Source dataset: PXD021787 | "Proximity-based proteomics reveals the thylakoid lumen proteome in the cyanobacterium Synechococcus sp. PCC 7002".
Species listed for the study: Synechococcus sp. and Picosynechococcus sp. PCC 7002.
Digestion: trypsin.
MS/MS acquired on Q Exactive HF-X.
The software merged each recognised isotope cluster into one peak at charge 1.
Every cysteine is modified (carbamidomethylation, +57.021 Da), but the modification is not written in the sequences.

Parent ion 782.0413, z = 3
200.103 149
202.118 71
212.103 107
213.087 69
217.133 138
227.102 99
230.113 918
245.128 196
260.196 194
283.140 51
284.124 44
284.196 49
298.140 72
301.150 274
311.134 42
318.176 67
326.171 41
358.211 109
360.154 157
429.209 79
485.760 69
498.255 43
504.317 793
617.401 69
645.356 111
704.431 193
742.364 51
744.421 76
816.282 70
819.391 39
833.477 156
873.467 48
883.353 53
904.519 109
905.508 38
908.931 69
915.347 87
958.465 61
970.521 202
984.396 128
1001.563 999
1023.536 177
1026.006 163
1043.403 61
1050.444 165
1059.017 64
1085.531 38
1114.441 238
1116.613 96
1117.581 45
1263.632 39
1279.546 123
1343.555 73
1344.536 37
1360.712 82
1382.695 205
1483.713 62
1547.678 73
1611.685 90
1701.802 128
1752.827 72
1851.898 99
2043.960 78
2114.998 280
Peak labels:
200.103 internal QA
202.118 a2
212.103 b2-H2O
213.087 b2-NH3
217.133 internal PF-CO
230.113 b2
245.128 internal PF
260.196 y2
283.140 b3-H2O
284.124 b3-NH3
298.140 internal PAE
301.150 b3
358.211 internal LPF
360.154 internal PFD
429.209 b4
498.255 internal PAESL
504.317 y4
617.401 y5
704.431 y6
833.477 y7
883.353 b8
904.519 y8
908.931 y16++
958.465 y17++
984.396 b9
1001.563 y9
1343.555 b12
1360.712 y12
2043.960 y18
2114.998 y19
Likeliest peptide: TQAQVDAM(+15.99)TPFDPAESLPFIK with a sodium ion in place of a proton (+21.982 Da); the site is not settled 0.90
Neutral mass: 2343.102 Da